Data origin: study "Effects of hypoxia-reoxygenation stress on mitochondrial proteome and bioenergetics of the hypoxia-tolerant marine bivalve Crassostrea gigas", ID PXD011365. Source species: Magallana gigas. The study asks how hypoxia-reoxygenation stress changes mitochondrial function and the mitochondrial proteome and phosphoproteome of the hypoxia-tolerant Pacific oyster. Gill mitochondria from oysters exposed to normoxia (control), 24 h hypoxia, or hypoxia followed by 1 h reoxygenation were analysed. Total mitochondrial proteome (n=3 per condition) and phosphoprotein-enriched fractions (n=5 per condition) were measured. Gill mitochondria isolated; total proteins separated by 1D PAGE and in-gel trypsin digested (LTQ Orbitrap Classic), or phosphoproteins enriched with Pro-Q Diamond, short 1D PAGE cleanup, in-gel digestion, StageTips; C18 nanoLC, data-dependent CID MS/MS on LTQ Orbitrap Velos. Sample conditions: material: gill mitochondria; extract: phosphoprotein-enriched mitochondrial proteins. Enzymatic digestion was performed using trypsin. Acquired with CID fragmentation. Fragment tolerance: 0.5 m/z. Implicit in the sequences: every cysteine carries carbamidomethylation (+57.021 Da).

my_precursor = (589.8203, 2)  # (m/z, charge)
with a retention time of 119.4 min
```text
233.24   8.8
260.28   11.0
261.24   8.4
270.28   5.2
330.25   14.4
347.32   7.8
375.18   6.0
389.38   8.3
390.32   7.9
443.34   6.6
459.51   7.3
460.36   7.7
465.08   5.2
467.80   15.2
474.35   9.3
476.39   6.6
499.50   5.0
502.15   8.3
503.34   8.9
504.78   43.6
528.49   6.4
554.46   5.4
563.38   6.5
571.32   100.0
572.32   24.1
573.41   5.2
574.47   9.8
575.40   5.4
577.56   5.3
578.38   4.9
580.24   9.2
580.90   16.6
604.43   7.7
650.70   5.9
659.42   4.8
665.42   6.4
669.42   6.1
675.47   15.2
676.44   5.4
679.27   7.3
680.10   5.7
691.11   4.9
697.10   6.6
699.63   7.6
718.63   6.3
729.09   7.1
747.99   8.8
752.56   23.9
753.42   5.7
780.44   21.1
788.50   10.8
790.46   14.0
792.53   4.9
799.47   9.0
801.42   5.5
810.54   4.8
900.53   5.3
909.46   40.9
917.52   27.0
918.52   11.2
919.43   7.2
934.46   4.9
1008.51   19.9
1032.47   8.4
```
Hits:
1) GLVEDYLELK: 99%
Mass error: +2.5 ppm; Matched intensity: 28%; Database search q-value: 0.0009; Protein match: Uncharacterized protein (A0A8W8IF89); Protein positions: 427-436; Observed mass: 1177.626 Da
Peak assignments:
- 260.28: y2
- 270.28: b3
- 389.38: y3
- 504.78: y8^2
- 580.90: precursor-H2O^2
- 665.42: y5
- 780.44: y6
- 790.46: b7
- 909.46: y7
- 919.43: b8
- 1008.51: y8
- 1032.47: b9